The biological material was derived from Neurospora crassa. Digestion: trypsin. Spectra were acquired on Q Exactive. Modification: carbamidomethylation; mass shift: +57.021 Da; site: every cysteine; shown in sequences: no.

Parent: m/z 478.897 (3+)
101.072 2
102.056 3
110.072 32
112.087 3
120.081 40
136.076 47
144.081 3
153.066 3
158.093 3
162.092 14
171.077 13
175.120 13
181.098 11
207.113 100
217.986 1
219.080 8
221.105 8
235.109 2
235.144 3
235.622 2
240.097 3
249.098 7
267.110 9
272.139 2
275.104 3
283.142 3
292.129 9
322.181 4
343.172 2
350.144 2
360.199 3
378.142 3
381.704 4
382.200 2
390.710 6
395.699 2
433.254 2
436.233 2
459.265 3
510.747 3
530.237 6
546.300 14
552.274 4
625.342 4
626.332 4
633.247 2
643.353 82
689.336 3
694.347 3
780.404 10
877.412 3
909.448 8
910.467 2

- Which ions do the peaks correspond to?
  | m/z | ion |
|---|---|
| 175.12 | y1 |
| 360.20 | y3 |
| 459.27 | y4 |
| 546.30 | y5 |
| 643.35 | y6 |
| 322.18 | y6^2+ |
| 780.40 | y7 |
| 390.71 | y7^2+ |
| 909.45 | y8 |
| 235.11 | b2 |
| 158.09 | y1-17 |
| 272.14 | y2-17 |
| 343.17 | y3-17 |
| 625.34 | y6-18 |
| 626.33 | y6-17 |
| 381.70 | y7-18^2+ |
| 382.20 | y7-17^2+ |
| 510.75 | y9-17^2+ |
| 207.11 | a2 |
| 249.10 | int(EH-18) |
| 267.11 | int(EH) |
| 292.13 | int(YQ) |
| 101.07 | immonium Q |
| 102.06 | immonium E |
| 110.07 | immonium H |
| 112.09 | immonium R-17 |
| 120.08 | immonium F |
| 136.08 | immonium Y |

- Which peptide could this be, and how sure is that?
  #1 SFYQEHPSVANR, 99%

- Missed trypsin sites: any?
  None present.

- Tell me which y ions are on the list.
  y1, y3, y4, y5, y6, y7 and y8.

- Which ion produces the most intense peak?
  m/z: 207.113 | Ion: a2 | Description: the first 2 residues (SF), charge 1+, minus CO

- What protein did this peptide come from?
  ATP-dependent RNA helicase dbp2 (drh-1, Q7SBC6), residues 95 to 106.